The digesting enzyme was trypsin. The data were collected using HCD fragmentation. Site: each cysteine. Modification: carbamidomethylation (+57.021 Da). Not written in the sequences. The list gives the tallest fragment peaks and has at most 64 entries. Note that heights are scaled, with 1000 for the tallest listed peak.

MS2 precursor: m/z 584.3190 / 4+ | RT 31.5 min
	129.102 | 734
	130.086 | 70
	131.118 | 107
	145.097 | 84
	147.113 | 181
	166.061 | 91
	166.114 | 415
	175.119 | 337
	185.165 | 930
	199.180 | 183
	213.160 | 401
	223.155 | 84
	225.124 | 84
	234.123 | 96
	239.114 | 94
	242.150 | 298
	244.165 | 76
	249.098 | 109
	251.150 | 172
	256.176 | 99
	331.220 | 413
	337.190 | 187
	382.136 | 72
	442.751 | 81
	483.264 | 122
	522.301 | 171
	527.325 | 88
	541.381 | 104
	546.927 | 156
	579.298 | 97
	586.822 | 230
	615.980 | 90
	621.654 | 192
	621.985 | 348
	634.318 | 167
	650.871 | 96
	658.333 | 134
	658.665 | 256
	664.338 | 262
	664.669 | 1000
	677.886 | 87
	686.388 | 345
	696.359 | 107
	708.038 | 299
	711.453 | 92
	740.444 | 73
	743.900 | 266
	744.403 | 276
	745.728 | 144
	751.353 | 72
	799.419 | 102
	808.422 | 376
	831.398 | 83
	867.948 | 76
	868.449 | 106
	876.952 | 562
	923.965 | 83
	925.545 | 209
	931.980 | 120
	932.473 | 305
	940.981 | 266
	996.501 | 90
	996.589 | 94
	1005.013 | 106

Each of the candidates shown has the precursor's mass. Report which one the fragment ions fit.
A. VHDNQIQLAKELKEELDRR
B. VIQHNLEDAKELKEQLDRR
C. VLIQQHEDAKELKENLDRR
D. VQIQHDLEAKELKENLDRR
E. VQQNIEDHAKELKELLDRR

C, which is VLIQQHEDAKELKENLDRR.

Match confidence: 99%
Matched peaks: [(185.17, "a2"), (876.95, "y14++"), (166.11, "y2++"), (331.22, "y2"), (213.16, "b2"), (808.42, "y13++"), (686.39, "y11++"), (175.12, "y1"), (932.47, "y15-NH3++"), (708.04, "y17+++"), (242.15, "internal-IQ"), (744.40, "y12++ iso1"), (743.90, "y12++"), (940.98, "y15++"), (586.82, "y9++"), (337.19, "y5++"), (522.30, "y8++"), (745.73, "y18+++"), (931.98, "y15-H2O++"), (1005.01, "y16++"), (868.45, "y14-H2O++ iso1"), (799.42, "y13-H2O++"), (650.87, "y10++"), (996.50, "y16-NH3++"), (867.95, "y14-H2O++"), (382.14, "internal-HED")]